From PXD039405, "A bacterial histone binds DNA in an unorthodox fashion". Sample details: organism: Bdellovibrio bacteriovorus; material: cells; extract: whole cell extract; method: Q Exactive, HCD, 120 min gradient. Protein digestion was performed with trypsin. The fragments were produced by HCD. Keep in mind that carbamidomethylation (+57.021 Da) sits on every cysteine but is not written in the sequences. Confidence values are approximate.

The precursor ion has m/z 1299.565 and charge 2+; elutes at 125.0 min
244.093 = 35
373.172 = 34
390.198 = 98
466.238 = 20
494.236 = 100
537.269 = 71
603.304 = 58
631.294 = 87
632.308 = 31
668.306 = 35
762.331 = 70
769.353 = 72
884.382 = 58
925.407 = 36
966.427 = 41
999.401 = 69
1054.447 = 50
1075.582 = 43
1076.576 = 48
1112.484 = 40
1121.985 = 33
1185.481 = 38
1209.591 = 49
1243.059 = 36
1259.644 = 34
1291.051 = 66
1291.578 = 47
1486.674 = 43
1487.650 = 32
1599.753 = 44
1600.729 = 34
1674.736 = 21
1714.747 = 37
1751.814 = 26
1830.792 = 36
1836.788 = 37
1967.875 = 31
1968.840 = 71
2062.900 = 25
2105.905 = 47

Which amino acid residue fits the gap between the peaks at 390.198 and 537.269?
With a residue mass of 147.068, phenylalanine (F) matches the gap of 147.071.

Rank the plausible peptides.
DAGIHHMYEMSTLIDDTMFNEK
Probability: 99%

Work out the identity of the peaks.
244.09 b3, 373.17 y3-NH3, 390.20 y3, 466.24 a5, 494.24 b5, 537.27 y4, 603.30 a6, 631.29 b6, 668.31 y5, 762.33 b7, 769.35 y6, 884.38 y7, 925.41 b8, 999.40 y8, 1054.45 b9, 1112.48 y9, 1185.48 b10, 1291.05 prec-NH3^2+, 1486.67 b13, 1599.75 b14, 1714.75 b15, 1836.79 y15, 1967.88 y16

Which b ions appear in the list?
b3, b5, b6, b7, b8, b9, b10, b13, b14 and b15.